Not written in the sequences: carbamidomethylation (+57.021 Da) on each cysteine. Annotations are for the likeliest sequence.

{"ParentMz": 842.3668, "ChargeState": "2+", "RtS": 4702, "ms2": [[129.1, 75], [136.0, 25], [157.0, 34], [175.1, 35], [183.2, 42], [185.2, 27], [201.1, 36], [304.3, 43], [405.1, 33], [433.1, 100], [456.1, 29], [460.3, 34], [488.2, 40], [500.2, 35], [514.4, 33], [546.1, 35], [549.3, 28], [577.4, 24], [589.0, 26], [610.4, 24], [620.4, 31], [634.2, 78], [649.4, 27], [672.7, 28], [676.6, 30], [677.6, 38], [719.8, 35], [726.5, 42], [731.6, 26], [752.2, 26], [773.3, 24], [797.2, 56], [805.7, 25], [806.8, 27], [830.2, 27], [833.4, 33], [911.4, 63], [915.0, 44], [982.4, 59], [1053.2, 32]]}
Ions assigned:
m/z 577.4: y5
m/z 634.2: y6 +G
m/z 797.2: y7 +Y
m/z 911.4: y8 +N
m/z 456.1: y8^2
m/z 982.4: y9 +A
m/z 157.0: b1 +(carb)-I
m/z 460.3: b4 +MGD
m/z 589.0: b5 +E
m/z 773.3: b7 +LA
m/z 129.1: a1
m/z 833.4: parent-H2O^2
m/z 136.0: Imm-Y
Sequence: (carb)-IMGDELANYGDRSEA
Match confidence: fair, 80%
Lower-ranked matches: another sequence or form (speculative, 20%)
Precursor neutral mass: 1682.719 Da

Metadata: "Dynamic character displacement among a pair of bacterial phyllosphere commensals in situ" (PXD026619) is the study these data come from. Organisms in this study: Rhizobium sp. Leaf68 and Sphingomonas sp. Leaf257. The peptides come from proteins digested with trypsin. Instrument: Orbitrap Fusion (fragmentation by HCD). MS2 resolution: low (0.5 m/z tolerance).